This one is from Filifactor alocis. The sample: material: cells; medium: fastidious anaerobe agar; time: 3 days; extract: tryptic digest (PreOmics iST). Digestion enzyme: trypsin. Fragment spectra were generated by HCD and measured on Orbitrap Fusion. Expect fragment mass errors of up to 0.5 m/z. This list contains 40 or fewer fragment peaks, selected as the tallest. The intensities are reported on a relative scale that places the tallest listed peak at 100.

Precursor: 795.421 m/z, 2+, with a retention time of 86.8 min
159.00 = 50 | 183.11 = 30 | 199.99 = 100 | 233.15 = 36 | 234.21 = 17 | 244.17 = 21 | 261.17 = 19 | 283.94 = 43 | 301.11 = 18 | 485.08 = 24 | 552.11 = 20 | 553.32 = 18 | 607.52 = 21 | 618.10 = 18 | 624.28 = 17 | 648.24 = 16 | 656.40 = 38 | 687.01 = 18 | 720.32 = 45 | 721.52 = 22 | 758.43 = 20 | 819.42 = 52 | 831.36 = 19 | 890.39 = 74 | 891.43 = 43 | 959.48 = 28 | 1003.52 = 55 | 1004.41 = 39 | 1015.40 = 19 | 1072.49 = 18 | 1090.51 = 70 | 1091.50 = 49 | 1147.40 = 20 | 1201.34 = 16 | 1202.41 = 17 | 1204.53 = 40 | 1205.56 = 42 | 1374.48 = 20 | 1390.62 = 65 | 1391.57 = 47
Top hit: AQWNSIAVLEFSPK
Match probability: 0.99
Modifications: none; Elemental formula: C74H112N18O21; Calculated mass: 1588.8249 Da; Share of listed intensity explained: 62%; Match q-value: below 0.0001; Measured neutral mass: 1588.827 Da; Order not shown by the fragments: A1-Q2, L9-S12, P13-K14
Marked peaks: 199.99: b2, 890.39: y8, 1090.51: y10, 1390.62: y12, 1003.52: y9, 819.42: y7, 159.00: immonium W, 1091.50: y10 M+1, 1391.57: y12 M+1, 720.32: y6, 891.43: y8 M+1, 1204.53: y11, 1004.41: y9 M+1, 183.11: b2-NH3, 721.52: y6 M+1, 244.17: y2, 687.01: y12-H2O²⁺, 1072.49: y10-H2O